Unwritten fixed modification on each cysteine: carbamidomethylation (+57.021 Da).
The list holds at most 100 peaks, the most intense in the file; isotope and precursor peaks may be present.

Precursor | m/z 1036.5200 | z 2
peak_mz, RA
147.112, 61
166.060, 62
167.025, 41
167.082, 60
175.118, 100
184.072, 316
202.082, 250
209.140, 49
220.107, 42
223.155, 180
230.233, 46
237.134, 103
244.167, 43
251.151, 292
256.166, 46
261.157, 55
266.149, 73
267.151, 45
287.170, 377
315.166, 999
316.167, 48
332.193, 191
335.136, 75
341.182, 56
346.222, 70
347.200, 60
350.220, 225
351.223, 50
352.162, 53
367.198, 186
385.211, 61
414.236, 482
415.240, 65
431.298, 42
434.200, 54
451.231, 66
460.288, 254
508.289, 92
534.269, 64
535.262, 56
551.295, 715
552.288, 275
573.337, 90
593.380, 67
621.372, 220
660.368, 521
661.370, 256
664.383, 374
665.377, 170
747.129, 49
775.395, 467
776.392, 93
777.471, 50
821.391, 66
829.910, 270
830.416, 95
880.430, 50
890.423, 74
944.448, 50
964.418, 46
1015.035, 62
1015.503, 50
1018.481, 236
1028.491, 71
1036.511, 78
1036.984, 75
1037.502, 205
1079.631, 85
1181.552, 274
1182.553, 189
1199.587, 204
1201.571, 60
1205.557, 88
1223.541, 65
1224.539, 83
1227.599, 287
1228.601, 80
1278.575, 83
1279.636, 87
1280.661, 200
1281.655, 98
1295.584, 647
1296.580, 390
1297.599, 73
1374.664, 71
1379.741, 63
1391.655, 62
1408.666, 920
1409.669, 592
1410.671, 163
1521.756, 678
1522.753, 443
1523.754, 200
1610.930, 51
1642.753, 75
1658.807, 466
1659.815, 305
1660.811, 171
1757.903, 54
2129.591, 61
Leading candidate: [Carbamyl]-SAIVHLINYQDDAELATR (0.99)
Modified residues: carbamylation on the N-terminus
Molecular formula: C89H142N26O31
Monoisotopic mass: 2071.0334 Da
Precursor mass error: -3.9 ppm
Explained intensity: 73%
Bonds covered: 14 of 17
Source protein: Junction plakoglobin (JUP, P14923)
Location: 125-142
Species: Homo sapiens
Neutral mass: 2071.025 Da
Stretches of unproven order: S1-A2, A13-E14, A16-T17
Assigned peaks: 175.12 (y1), 184.07 (b2-18), 202.08 (b2), 209.14 (internal VH-28), 223.16 (internal HL-28), 237.13 (internal VH), 251.15 (internal HL), 287.17 (a3), 315.17 (b3), 316.17 (b3 M+1), 347.20 (y3), 350.22 (internal IVH), 351.22 (internal IVH M+1), 385.21 (internal AELA), 414.24 (b4), 415.24 (b4 M+1), 460.29 (y4), 551.30 (b5), 660.37 (y6), 661.37 (y6 M+1), 664.38 (b6), 775.40 (y7), 776.39 (y7 M+1), 777.47 (b7), 821.39 (y14-17^2+), 829.91 (y14^2+), 830.42 (y14^2+ M+1), 890.42 (y8), 1018.48 (y9), 1181.55 (y10), 1182.55 (y10 M+1), 1278.58 (y11-17), 1279.64 (b11-18), 1295.58 (y11), 1296.58 (y11 M+1), 1391.66 (y12-17), 1408.67 (y12), 1409.67 (y12 M+1), 1410.67 (y12 M+2), 1521.76 (y13), 1522.75 (y13 M+1), 1523.75 (y13 M+2), 1658.81 (y14), 1659.82 (y14 M+1), 1660.81 (y14 M+2), 1757.90 (y15)

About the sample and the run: Sample organism: Homo sapiens. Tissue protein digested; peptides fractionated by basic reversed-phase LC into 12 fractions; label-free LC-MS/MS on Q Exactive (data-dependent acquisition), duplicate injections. Recorded for this sample: material: lung tissue; clinical group: lung squamous cell carcinoma tumor; method: label-free LC-MS/MS, Q Exactive, basic reversed-phase fractionation; fraction: bRPLC fraction 07. For digestion, trypsin was used. Fragmentation = HCD.